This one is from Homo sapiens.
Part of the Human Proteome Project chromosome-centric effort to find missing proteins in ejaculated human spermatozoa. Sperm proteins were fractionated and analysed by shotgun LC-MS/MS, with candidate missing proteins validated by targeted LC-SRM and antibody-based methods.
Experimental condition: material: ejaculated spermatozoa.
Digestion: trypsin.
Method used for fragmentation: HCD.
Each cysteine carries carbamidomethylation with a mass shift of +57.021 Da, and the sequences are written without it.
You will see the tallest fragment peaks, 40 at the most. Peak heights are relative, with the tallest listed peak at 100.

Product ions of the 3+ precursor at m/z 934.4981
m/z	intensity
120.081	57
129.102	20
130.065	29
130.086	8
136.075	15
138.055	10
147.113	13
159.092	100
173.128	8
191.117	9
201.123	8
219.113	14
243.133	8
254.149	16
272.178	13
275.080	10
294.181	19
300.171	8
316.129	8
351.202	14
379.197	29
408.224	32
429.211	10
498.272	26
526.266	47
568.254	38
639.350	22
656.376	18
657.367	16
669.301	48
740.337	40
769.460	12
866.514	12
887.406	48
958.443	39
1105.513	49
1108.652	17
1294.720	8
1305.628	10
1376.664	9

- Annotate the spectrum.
    120.081 imm. F
  129.102 y1-H2O
  130.086 y1-NH3
  147.113 y1
  159.092 imm. W
  173.128 int SI-CO
  191.117 int FA-CO
  201.123 int SI
  219.113 int FA
  243.133 int LE
  275.080 int CGG
  294.181 y2
  300.171 int WI
  316.129 int EW
  351.202 y3
  379.197 b4-H2O
  408.224 y4
  429.211 int LEW
  526.266 b5-H2O
  568.254 y5
  639.350 b6-H2O
  669.301 y6
  740.337 y7
  866.514 b8-H2O
  887.406 y8
  958.443 y9
  1105.513 y10
  1294.720 b11-H2O
  1305.628 y12
  1376.664 y13

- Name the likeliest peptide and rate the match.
  EPLGFIKVLEWIASIFAFATCGGFK
Estimated probability: 0.99

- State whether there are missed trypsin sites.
  Missed cleavages: 1; C-terminal to K7.